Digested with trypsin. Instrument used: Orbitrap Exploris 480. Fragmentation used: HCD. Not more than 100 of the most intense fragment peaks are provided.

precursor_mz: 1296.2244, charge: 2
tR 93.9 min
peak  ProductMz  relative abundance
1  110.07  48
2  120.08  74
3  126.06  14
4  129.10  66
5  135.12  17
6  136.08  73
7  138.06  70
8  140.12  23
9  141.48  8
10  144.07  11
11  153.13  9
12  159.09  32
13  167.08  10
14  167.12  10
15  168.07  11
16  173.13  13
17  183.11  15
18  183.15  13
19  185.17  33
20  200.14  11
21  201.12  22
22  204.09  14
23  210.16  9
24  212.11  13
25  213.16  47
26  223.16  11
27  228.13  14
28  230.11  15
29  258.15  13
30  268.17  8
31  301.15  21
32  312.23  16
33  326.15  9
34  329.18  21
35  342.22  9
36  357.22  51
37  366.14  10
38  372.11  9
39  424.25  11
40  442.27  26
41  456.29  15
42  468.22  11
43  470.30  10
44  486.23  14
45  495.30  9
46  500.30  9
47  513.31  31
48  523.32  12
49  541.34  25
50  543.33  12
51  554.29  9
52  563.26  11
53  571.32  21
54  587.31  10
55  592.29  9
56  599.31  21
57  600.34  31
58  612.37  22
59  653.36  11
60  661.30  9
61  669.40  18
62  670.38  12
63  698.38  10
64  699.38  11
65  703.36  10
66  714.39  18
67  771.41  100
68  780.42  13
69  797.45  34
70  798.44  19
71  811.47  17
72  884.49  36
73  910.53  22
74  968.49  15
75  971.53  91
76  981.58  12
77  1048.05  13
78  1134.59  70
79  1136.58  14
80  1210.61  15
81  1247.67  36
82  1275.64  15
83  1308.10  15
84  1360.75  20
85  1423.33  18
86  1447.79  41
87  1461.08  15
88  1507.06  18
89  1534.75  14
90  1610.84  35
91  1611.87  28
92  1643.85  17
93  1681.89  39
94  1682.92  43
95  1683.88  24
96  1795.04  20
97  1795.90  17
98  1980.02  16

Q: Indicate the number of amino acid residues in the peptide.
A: 26 residues long.

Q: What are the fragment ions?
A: y1+ +K[+6.0201] (153.13); y2+ +G (210.16); y3+ +F (357.22); y4+ +V (456.29); y5+ +S (543.33); y6+ +G (600.34); y7+ +N (714.39); y8+ +G (771.41); y9+ +I (884.49); y10+ +S (971.53); y11+ +Y (1134.59); y12+ +L (1247.67); y13+ +L (1360.75); y14+ +S (1447.79); y15+ +Y (1610.84); y16+ +A (1681.89); b2+ +VL (213.16); b3+ +V (312.23); b5+ +TG (470.30); b6+ +A (541.34); b7+ +A (612.37); b8+ +G (669.40); b9+ +Q (797.45); b10+ +I (910.53); b11+ +A (981.58); y1-H2O+ (135.12); b6-H2O+ (523.32); b9-NH3+ (780.42); a2+ (185.17); internal-VT-CO (173.13); internal-VT-H2O (183.11); internal-VT (201.12); internal-TGA-H2O (212.11); internal-TGA (230.11); internal-VTG (258.15); internal-TGAA (301.15); internal-VTGA (329.18); imm F (120.08); imm Y (136.08)

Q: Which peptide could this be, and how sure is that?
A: {"VLVTGAAGQIAYSLLYSIGNGSVFGK[+6.0201]": 0.90}

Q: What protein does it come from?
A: Malate dehydrogenase, cytoplasmic (Mdh1, P14152), residues 7 to 32.